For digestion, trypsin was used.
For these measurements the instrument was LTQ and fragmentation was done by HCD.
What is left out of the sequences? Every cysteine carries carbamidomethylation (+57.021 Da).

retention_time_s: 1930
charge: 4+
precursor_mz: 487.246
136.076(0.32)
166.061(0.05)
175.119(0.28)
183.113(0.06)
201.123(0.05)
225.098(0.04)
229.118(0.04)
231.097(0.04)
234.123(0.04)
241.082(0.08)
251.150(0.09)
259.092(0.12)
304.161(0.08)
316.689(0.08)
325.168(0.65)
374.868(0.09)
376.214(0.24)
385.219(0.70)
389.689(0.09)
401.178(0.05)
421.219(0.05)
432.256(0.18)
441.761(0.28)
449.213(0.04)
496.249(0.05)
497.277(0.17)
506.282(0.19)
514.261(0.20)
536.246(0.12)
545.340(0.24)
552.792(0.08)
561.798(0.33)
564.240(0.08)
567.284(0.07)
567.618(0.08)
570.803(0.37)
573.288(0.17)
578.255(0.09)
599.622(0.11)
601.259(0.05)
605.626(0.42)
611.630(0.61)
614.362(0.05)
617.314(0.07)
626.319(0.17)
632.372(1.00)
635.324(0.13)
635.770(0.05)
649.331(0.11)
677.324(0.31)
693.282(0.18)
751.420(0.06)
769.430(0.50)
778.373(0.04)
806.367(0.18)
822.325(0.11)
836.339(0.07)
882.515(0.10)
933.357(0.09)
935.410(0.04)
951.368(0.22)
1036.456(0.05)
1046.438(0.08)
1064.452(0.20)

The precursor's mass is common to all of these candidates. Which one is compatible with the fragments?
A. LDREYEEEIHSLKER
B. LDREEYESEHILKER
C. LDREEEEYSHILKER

Answer A: LDREYEEEIHSLKER.

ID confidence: 99%
Annotation:
136.076,imm Y
175.119,y1
201.123,a2
225.098,internal-HS
229.118,b2
231.097,internal-EE-28
241.082,internal-EE-18
251.150,internal-IH
259.092,internal-EE
304.161,y2
316.689,y5(2+)
376.214,y6-18(2+)
385.219,b3
401.178,internal-DRE
432.256,y3
441.761,y7(2+)
449.213,internal-REY
496.249,b4-18
497.277,y8-18(2+)
506.282,y8(2+)
514.261,b4
545.340,y4
561.798,y9-18(2+)
564.240,internal-DREY
570.803,y9(2+)
573.288,y13(3+)
578.255,internal-REYE
611.630,y14(3+)
614.362,y5-18
626.319,y10-18(2+)
632.372,y5
635.324,y10(2+)
649.331,a5
677.324,b5
751.420,y6-18
769.430,y6
778.373,a6
806.367,b6
882.515,y7
935.410,b7
1036.456,a8
1046.438,b8-18
1064.452,b8